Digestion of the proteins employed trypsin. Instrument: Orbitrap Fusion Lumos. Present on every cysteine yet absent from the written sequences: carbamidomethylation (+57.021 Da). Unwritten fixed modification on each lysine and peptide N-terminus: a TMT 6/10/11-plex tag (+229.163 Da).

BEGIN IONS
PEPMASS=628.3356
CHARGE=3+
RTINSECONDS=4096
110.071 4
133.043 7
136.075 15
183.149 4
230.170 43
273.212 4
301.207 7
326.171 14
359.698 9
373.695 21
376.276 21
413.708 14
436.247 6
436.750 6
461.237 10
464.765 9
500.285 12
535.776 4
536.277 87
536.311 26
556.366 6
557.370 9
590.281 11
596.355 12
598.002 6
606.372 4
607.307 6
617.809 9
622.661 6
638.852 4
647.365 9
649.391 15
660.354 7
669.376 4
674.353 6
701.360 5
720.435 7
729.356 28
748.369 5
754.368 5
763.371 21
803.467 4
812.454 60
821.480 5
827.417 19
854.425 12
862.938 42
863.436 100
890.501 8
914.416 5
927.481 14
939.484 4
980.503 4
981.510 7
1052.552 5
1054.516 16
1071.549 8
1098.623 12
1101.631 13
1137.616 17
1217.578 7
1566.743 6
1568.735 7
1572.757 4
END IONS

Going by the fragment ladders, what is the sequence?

A precursor at m/z 628.3356 with charge 3+ means a neutral mass of 1881.985 Da.

y series (read from the C-terminus; start 19.018, water plus a proton):
y1 376.276: +357.258 = K(+229.16)
y2 536.311: +160.035 = C(+57.02)
y3 649.391: +113.080 = L/I
y4 812.454: +163.063 = Y
y5 927.481: +115.027 = D
y7 1137.616: +210.135 = perhaps L/I + P (order unknown)
Subtract the last y ion from the whole peptide (MH+): 745.38 = an unread stretch

b series, reading in from the N-terminus, initial value a proton (1.007):
b1 301.207: +300.200 = A with the terminal +229.16
b2 461.237: +160.030 = C(+57.02)
b3 590.281: +129.044 = E
b ion 1071.549: +481.268 = an unread stretch

Across the two ladders, b 590.281 to the complement of y 1137.616: 156.10 = R

What the steps support is ACER{210.135}DYLCK; they leave the rest open. Each L may be isoleucine.

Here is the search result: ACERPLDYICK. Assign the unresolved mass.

PL accounts for the 210.135 gap (calc. 210.137).
Peptide mass: 1881.985 Da (calculated).

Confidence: confident
Ion assignments:
- 133.043: imm C(cam)
- 136.075: imm Y
- 230.170: whole tag
- 273.212: a1
- 301.207: b1
- 326.171: int. PLD
- 373.695: b4^2
- 376.276: y1
- 413.708: b5-NH3^2
- 461.237: b2
- 536.277: b7^2
- 536.311: y2
- 590.281: b3
- 617.809: b8^2
- 622.661: precursor-NH3^3
- 638.852: y8-NH3^2
- 647.365: y8^2
- 649.391: y3
- 674.353: b9^2
- 729.356: b4-NH3
- 754.368: b10^2
- 812.454: y4
- 927.481: y5
- 939.484: b6-NH3
- 1054.516: b7-NH3
- 1071.549: b7
- 1137.616: y7
- 1217.578: b8-NH3